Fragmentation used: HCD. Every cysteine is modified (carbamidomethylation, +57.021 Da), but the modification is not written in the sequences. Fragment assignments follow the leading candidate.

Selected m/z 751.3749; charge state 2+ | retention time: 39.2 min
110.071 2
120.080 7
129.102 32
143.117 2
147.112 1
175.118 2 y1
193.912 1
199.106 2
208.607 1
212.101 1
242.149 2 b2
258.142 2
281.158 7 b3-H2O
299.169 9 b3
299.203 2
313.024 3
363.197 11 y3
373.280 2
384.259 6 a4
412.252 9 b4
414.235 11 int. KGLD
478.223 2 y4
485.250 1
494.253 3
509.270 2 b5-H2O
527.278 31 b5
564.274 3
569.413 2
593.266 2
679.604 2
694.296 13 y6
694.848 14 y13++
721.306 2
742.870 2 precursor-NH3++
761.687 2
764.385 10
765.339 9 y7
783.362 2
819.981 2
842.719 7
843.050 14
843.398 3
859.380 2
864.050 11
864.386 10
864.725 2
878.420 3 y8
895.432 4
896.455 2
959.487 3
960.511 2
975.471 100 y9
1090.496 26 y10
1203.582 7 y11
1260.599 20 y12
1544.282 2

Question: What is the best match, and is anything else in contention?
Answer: [+42.0106]-AKGLDPLASEDTSR
Conf.: 0.99
Alternatives: none